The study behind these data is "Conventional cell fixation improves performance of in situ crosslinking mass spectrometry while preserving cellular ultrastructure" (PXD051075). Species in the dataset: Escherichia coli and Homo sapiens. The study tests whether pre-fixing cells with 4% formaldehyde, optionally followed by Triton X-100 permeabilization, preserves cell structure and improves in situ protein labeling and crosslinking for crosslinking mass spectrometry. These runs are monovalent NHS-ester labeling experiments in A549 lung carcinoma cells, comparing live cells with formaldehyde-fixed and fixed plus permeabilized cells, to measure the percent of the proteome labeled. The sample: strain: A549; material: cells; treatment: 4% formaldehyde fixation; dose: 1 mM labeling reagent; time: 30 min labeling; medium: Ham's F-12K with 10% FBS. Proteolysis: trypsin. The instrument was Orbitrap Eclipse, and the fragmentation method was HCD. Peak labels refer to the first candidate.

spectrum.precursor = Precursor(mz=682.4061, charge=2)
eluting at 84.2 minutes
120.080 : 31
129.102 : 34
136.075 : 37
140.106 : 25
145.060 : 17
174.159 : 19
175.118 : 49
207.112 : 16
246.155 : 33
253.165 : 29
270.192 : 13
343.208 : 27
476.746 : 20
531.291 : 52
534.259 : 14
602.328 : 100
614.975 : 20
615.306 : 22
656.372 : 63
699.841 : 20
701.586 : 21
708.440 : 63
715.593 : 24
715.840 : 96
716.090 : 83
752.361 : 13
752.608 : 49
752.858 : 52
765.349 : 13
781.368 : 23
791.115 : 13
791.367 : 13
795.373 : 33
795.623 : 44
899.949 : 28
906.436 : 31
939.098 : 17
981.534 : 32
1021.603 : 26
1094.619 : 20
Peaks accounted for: y1 175.118, y2 246.155, b2-17 253.165, b2 270.192, y3 343.208, y5 656.372, b6 708.440, y8 981.534, b8 1021.603, y9 1094.619
Possible peptides: {"LRLPLDK[Propionyl]EPAR": "90%"}
Calculated mass: 1362.7983 Da; Precursor error: -0.5 ppm; Intensity explained: 27%; Bond coverage: 6 of 10; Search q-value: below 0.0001; Observed mass: 1362.798 Da; Stretches of unproven order: L1-R2, P4-D6, K7-E8